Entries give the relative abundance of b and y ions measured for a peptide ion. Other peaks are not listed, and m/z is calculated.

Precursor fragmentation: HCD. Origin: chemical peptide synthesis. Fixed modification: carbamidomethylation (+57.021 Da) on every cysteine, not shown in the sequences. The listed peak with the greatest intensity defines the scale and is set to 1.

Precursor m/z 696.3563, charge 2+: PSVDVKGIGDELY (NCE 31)
-----
182.081|1.000 "y1"
185.092|0.770 "b2"
284.160|0.200 "b3"
295.165|0.630 "y2"
398.732|0.020 "b8²⁺"
399.187|0.930 "b4"
424.208|0.030 "y3"
427.243|0.020 "b9²⁺"
484.756|0.380 "b10²⁺"
498.256|0.630 "b5"
549.277|0.980 "b11²⁺"
596.256|0.030 "y5"
605.819|0.420 "b12²⁺"
626.351|0.230 "b6"
683.372|0.210 "b7"
766.362|0.130 "y7"
796.456|0.300 "b8"
853.478|0.090 "b9"
894.457|0.250 "y8"
968.505|0.170 "b10"
993.525|0.180 "y9"
1097.547|0.820 "b11"
1108.552|0.250 "y10"
1207.620|0.180 "y11"
1210.631|0.230 "b12"
1294.652|0.240 "y12"
-----

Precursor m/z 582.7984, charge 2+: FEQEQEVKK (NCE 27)
-----
147.113|0.310 "y1"
275.208|0.250 "y2"
277.118|0.630 "b2"
374.276|0.070 "y3"
405.177|0.160 "b3"
444.743|0.670 "y7²⁺"
503.319|0.080 "y4"
509.264|0.430 "y8²⁺"
534.219|0.080 "b4"
631.377|0.190 "y5"
760.420|0.420 "y6"
791.321|0.090 "b6"
888.479|1.000 "y7"
890.389|0.200 "b7"
1017.521|0.160 "y8"
1018.484|0.110 "b8"
-----

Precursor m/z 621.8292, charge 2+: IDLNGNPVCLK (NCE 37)
-----
147.113|0.200 "y1"
229.118|0.610 "b2"
260.197|0.100 "y2"
308.678|0.080 "y5²⁺"
342.202|0.030 "b3"
420.228|0.680 "y3"
519.296|0.080 "y4"
616.349|1.000 "y5"
730.392|0.110 "y6"
787.413|0.340 "y7"
901.456|0.350 "y8"
1014.540|0.130 "y9"
1129.567|0.110 "y10"
-----

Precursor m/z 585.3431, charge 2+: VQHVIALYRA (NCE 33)
-----
228.134|0.140 "b2"
246.156|0.020 "y2"
365.193|0.520 "b3"
409.219|0.060 "y3"
464.262|0.160 "b4"
471.780|0.770 "y8²⁺"
522.303|0.120 "y4"
535.809|0.040 "y9²⁺"
540.819|0.020 "b9²⁺"
577.346|0.040 "b5"
593.341|0.360 "y5"
648.383|0.020 "b6"
706.425|1.000 "y6"
761.467|0.010 "b7"
805.493|0.600 "y7"
942.552|0.520 "y8"
-----

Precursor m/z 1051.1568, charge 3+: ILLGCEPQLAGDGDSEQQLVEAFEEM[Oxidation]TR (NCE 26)
-----
175.119|0.182 "y1"
227.175|0.091 "b2"
276.167|0.045 "y2"
423.202|0.091 "y3"
552.245|0.136 "y4"
557.312|0.045 "b5"
681.287|0.227 "y5"
686.354|0.364 "b6"
828.356|0.591 "y6"
899.393|0.545 "y7"
911.466|0.182 "b8"
1024.550|0.273 "b9"
1028.435|1.000 "y8"
1028.942|0.091 "y18²⁺"
1095.587|0.364 "b10"
1127.504|0.591 "y9"
1240.588|0.318 "y10"
1267.635|0.091 "b12"
1368.646|0.091 "y11"
1439.683|0.091 "b14"
-----

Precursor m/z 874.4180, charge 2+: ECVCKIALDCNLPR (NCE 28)
-----
272.172|0.200 "y2"
290.081|0.200 "b2"
389.149|0.133 "b3"
549.180|0.067 "b4"
659.329|0.333 "y5"
677.275|0.067 "b5"
680.347|0.200 "y11²⁺"
729.881|0.133 "y12²⁺"
774.356|0.267 "y6"
790.359|0.333 "b6"
809.897|0.200 "y13²⁺"
861.396|0.133 "b7"
887.440|0.333 "y7"
958.477|1.000 "y8"
1071.562|0.600 "y9"
1089.507|0.133 "b9"
1199.656|0.200 "y10"
1359.687|0.267 "y11"
-----